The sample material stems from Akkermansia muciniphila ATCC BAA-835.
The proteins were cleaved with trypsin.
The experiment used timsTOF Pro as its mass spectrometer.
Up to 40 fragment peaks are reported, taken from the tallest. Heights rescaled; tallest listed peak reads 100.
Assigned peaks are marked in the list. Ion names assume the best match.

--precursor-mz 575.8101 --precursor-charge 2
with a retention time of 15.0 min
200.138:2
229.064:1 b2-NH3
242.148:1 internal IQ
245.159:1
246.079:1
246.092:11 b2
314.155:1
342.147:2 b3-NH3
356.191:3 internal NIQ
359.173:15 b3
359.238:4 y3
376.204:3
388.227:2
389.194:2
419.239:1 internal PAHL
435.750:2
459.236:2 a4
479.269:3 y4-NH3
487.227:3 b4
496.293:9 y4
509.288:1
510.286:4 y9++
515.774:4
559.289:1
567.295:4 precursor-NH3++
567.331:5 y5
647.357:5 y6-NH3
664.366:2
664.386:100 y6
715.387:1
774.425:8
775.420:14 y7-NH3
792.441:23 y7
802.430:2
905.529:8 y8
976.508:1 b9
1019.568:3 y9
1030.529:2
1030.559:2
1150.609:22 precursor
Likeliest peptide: MNIQPAHLAR
Confidence: almost certain
Lower-ranked matches: none close
Mods: none; Formula: C49H83N17O13S; Intensity explained: 86%; Backbone bonds with an ion: 8 of 9; From protein: ATP:guanido phosphotransferase (Amuc_0058, B2ULB5); Position in protein: 315-324; Taxon: Akkermansia muciniphila; Precursor neutral mass: 1149.606 Da; Cleavage: one end was not made by the enzyme; Stretches of unproven order: L8-A9